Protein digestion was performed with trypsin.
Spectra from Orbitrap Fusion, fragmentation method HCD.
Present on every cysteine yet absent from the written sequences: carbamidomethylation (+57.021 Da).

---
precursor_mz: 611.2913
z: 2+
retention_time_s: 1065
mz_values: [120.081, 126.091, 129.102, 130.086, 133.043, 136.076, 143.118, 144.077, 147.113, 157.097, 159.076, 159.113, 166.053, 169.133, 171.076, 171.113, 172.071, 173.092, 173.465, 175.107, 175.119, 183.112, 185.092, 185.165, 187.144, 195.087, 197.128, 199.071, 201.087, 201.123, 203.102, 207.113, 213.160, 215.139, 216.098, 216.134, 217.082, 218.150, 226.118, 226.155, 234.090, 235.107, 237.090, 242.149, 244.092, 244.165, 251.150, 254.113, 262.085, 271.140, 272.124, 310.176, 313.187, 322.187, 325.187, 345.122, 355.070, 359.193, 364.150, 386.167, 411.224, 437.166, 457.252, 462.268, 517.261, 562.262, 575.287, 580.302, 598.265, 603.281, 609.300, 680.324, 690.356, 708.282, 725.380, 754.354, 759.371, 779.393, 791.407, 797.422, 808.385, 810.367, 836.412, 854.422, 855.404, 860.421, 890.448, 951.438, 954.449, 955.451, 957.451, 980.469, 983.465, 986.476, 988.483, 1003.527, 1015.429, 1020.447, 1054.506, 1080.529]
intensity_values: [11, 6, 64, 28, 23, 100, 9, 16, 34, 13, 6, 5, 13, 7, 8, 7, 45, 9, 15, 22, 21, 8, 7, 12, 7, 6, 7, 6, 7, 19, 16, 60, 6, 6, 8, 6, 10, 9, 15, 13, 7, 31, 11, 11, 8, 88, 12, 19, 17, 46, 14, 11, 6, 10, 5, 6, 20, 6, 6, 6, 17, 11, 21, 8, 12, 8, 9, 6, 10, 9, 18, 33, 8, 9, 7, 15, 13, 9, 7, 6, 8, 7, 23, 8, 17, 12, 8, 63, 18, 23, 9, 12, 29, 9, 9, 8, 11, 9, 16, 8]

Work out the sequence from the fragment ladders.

The neutral mass is 1220.568 Da for the 2+ precursor at m/z 611.2913.

Series: y; read from: C-terminus; start: water plus a proton (19.018):
y1 147.113: +128.095 = K
y2 244.165: +97.052 = P
y3 359.193: +115.028 = D
y5 517.261: +158.068 = a gap that fits A + S, or G + T (order open)
y6 680.324: +163.063 = Y
y7 779.393: +99.069 = V
y8 836.412: +57.019 = G
y9 951.438: +115.026 = D
Remaining mass between the last y ion and MH+: 270.14 = a gap that fits N + R (order open)

The b-ion series, read from the N-terminus, with a start of 1.007 (one proton):
b2 172.071: +171.064 = a gap that fits G + N (order open)
b3 271.140: +99.069 = V
b4 386.167: +115.027 = D

These singly charged ions give only part of the sequence: [171.064]VDGVY[158.068]DPK.

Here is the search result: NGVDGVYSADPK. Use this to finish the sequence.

NG weighs 171.064, for the gap of 171.064.
SA weighs 158.069, for the gap of 158.068.
The peptide's calculated mass is 1220.567 Da.

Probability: 99%
Fragment ions:
129.10  y1-H2O
130.09  y1-NH3
136.08  imm Y
144.08  a2
147.11  y1
172.07  b2
226.16  y2-H2O
244.17  y2
254.11  b3-NH3
271.14  b3
272.12  int(GVD)
359.19  y3
386.17  b4
437.17  int(YSAD)
517.26  y5
680.32  y6
779.39  y7
836.41  y8
951.44  y9